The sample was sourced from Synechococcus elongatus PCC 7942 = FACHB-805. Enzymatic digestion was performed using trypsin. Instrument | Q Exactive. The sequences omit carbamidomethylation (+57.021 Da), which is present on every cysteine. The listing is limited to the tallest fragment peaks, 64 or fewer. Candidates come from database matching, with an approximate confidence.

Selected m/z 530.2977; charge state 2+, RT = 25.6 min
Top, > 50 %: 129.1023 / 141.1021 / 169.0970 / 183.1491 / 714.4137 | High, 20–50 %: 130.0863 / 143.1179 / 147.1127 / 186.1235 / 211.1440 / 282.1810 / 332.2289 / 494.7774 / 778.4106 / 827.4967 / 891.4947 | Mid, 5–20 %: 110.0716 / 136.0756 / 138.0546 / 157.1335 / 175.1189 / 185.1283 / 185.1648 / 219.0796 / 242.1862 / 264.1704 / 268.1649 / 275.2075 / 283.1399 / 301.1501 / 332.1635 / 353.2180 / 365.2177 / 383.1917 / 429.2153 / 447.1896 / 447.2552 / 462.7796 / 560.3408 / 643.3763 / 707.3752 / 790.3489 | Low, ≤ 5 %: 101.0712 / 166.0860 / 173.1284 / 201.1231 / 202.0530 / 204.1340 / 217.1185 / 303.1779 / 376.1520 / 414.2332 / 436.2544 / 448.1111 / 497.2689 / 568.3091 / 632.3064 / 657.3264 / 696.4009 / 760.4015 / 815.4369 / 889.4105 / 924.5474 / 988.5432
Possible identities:
* APIAM[+15.9949]IDGKK [99%]
Mods: oxidation on M5
Chemical formula: C46H82N12O14S
Calculated mass: 1058.5794 Da
Share of listed intensity explained: 85%
Cleavages seen: 9 of 9
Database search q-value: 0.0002
Observed mass: 1058.581 Da
Assigned peaks: [(147.1127, "y1"), (275.2075, "y2"), (332.2289, "y3"), (447.2552, "y4"), (560.3408, "y5"), (707.3752, "y6"), (778.4106, "y7"), (891.4947, "y8"), (988.5432, "y9"), (494.7774, "y9^2"), (169.0970, "b2"), (282.1810, "b3"), (353.2180, "b4"), (129.1023, "y1-H2O"), (130.0863, "y1-NH3"), (643.3763, "y6-CH4SO"), (714.4137, "y7-CH4SO"), (760.4015, "y7-H2O"), (827.4967, "y8-CH4SO"), (924.5474, "y9-CH4SO"), (462.7796, "y9-CH4SO^2"), (264.1704, "b3-H2O"), (436.2544, "b5-CH4SO"), (141.1021, "a2"), (157.1335, "internal IA-CO"), (183.1491, "internal PI-CO"), (185.1283, "internal IA"), (186.1235, "internal GK"), (211.1440, "internal PI"), (219.0796, "internal AM[+15.9949]"), (301.1501, "internal DGK"), (332.1635, "internal IAM[+15.9949]"), (376.1520, "internal M[+15.9949]ID"), (414.2332, "internal IDGK"), (429.2153, "internal PIAM[+15.9949]"), (447.1896, "internal AM[+15.9949]ID"), (657.3264, "internal PIAM[+15.9949]ID")]